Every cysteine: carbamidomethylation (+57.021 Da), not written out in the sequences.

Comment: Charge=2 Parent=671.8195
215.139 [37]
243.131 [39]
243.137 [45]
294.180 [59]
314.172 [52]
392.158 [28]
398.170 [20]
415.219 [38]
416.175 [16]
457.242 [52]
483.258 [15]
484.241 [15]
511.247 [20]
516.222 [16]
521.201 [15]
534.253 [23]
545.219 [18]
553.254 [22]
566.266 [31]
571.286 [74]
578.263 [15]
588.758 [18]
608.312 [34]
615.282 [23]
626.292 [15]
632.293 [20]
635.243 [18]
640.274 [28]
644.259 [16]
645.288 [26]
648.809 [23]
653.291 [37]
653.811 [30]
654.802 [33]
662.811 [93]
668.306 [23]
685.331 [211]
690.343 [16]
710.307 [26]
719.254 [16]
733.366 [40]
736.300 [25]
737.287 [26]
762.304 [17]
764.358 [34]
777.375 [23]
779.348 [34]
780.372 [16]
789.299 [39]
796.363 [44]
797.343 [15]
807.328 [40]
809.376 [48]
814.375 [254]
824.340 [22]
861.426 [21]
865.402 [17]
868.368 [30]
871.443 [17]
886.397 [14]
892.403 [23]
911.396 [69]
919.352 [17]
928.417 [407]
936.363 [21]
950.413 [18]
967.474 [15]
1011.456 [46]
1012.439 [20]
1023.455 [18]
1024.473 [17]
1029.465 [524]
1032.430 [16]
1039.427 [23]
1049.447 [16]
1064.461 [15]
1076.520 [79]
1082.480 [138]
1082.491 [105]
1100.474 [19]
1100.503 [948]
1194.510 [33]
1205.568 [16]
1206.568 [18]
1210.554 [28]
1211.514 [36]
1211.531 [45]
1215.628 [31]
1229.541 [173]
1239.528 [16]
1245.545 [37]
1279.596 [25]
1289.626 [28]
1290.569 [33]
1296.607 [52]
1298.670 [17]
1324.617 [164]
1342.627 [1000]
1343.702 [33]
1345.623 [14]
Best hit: LEATNENNYFK - 99%
Formula: C59H87N15O21 | Explained intensity: 70% | Bond coverage: 9 of 10 | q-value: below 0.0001 | Observed mass: 1341.624 Da
Matched peaks: 215.139 is a2; 243.131 is b2; 294.180 is y2; 314.172 is b3; 392.158 is int. NNY; 415.219 is b4; 416.175 is int. EATN; 457.242 is y3; 511.247 is b5-H2O; 521.201 is int. ENNY; 571.286 is y4; 615.282 is y10++; 662.811 is precursor-H2O++; 668.306 is y5-NH3; 685.331 is y5; 796.363 is y6-H2O; 797.343 is y6-NH3; 814.375 is y6; 868.368 is b8-H2O; 886.397 is b8; 911.396 is y7-NH3; 928.417 is y7; 1011.456 is y8-H2O; 1012.439 is y8-NH3; 1029.465 is y8; 1032.430 is b9-NH3; 1049.447 is b9; 1082.491 is y9-H2O; 1100.503 is y9; 1211.531 is y10-H2O; 1229.541 is y10; 1342.627 is precursor

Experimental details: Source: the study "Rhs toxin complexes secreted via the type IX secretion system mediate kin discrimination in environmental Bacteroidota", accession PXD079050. Taxon: Chryseobacterium nematophagum. Digested with trypsin. The mass spectrometer used for acquisition was timsTOF HT.